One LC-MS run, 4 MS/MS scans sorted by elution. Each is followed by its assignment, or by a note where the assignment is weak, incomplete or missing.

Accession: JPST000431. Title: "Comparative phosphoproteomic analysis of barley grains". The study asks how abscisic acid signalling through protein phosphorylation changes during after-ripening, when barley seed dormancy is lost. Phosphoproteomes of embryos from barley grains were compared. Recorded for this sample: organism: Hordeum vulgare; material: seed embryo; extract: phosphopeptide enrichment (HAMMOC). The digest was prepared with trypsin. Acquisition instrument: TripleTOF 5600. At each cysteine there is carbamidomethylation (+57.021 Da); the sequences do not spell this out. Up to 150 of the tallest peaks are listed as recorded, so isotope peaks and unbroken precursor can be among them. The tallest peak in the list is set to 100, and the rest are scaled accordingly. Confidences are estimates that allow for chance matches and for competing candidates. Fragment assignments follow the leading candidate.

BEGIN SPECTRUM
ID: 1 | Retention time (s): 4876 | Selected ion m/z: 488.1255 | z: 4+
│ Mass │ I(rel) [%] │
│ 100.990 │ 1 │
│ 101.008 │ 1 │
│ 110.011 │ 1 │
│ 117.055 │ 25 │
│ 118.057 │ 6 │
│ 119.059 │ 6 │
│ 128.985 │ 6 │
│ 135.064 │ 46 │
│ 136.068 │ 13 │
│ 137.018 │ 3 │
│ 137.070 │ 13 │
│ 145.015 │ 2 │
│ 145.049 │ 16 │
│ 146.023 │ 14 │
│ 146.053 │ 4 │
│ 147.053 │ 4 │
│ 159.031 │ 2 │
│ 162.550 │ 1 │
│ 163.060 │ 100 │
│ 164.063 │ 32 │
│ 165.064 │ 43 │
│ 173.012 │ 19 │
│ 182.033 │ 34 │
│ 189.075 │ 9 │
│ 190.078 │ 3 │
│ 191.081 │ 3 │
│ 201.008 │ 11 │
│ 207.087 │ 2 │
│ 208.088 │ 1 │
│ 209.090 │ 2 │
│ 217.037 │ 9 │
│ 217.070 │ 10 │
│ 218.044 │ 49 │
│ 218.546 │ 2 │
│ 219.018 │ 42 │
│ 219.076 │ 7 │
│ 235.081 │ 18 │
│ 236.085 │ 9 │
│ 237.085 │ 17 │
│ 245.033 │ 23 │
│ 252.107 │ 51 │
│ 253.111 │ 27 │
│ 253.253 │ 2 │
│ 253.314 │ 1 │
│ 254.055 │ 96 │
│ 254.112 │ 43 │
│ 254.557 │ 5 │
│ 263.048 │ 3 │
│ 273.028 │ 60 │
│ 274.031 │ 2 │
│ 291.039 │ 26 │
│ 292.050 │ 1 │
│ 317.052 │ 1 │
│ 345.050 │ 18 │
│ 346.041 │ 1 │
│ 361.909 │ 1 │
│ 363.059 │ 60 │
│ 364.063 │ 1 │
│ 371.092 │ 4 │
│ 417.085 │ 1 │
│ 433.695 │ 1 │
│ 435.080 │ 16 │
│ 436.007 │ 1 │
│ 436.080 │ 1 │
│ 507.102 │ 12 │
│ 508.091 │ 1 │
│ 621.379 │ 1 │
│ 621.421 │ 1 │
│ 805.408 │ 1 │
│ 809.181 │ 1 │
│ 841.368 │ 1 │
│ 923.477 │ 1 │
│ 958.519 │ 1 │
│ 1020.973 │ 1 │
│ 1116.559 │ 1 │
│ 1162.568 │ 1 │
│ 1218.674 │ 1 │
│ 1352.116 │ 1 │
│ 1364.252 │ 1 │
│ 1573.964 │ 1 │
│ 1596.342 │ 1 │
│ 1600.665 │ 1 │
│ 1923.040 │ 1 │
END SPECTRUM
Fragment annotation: no ion series assigned
Match: no reliable match

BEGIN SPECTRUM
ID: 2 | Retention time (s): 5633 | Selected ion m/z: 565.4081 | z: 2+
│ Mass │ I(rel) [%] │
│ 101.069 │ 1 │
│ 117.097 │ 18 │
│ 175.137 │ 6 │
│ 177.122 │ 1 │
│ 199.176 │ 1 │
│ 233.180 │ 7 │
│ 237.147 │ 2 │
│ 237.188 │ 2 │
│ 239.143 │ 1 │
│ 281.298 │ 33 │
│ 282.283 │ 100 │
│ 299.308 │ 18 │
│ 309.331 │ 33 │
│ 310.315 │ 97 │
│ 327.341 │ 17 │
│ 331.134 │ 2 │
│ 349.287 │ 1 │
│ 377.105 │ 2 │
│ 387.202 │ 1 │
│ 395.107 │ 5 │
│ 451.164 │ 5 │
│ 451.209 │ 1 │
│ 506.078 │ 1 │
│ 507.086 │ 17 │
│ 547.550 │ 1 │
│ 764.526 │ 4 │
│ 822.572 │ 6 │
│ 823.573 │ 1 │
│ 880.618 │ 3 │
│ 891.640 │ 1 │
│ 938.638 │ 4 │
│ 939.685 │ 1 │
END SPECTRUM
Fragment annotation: no ion series assigned
Match: no peptide assigned

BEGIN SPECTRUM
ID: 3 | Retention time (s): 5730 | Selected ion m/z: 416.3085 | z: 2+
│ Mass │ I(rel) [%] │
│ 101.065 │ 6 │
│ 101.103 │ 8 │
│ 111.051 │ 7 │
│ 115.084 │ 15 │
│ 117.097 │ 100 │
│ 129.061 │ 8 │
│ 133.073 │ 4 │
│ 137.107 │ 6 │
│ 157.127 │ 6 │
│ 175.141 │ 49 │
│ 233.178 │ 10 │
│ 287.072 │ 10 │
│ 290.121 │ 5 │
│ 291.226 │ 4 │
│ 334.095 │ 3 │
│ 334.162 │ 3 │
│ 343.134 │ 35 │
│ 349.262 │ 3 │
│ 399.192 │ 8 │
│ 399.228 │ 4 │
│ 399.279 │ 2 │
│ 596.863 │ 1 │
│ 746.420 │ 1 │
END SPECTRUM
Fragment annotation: no ion series assigned
Match: unknown

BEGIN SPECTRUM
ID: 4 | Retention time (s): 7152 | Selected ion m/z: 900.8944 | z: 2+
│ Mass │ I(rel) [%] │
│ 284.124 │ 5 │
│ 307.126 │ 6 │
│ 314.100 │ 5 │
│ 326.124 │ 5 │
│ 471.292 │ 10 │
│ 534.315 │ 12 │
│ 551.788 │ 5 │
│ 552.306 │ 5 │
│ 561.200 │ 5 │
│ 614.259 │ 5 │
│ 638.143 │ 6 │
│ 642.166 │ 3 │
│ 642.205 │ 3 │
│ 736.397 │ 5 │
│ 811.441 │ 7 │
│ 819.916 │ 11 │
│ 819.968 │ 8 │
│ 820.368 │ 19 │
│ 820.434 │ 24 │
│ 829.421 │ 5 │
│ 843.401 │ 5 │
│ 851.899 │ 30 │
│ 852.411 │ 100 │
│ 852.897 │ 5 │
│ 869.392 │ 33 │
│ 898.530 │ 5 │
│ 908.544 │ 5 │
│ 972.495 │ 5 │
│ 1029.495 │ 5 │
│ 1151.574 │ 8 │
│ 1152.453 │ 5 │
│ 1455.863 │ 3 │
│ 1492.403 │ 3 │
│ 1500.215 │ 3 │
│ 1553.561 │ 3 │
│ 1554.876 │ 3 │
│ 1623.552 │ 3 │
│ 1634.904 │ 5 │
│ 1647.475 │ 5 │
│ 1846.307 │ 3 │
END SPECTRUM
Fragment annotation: no ion series assigned
Match: no confident match